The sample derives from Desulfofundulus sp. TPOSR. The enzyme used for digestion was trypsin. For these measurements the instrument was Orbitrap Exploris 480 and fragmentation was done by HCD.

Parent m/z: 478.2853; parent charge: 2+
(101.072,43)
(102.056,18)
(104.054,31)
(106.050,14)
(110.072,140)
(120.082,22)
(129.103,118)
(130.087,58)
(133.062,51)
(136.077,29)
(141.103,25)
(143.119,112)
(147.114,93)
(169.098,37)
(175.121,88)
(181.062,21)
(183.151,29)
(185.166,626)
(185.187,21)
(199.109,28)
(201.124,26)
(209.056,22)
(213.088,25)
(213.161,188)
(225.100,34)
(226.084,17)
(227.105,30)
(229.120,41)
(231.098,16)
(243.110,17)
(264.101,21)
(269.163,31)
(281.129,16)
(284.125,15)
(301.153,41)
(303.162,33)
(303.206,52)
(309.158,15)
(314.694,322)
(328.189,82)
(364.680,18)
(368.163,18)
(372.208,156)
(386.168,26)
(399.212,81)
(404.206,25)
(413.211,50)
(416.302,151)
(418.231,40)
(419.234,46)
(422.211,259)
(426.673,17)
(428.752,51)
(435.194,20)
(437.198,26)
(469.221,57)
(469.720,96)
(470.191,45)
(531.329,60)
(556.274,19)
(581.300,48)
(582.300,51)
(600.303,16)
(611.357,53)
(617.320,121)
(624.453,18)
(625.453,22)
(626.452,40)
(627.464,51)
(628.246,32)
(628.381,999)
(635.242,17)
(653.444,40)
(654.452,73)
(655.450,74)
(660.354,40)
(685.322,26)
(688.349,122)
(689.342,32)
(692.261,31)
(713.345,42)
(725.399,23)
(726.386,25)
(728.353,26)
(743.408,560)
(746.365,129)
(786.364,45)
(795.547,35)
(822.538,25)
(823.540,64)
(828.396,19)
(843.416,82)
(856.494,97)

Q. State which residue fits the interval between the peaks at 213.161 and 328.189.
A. The difference is 115.028, which corresponds to aspartate (D), residue mass 115.027.

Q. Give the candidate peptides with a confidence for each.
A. VIDPDKIR (confident)

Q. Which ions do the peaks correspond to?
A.
m/z 628.381: y5
m/z 185.166: a2
m/z 743.408: y6
m/z 314.694: y5++
m/z 213.161: b2
m/z 372.208: y6++
m/z 416.302: y3
m/z 856.494: y7
m/z 175.121: y1
m/z 328.189: b3
m/z 531.329: y4
m/z 611.357: y5-NH3
m/z 428.752: y7++
m/z 229.120: int ID
m/z 201.124: int ID-CO
m/z 726.386: y6-NH3
m/z 213.088: int DP
m/z 725.399: y6-H2O

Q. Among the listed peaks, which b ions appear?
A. b2 and b3.

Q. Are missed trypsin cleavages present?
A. Cleavage was missed after K6, for a total of 1.

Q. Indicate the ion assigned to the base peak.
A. That peak, m/z 628.381, is y5: the last 5 residues (PDKIR), charge 1+.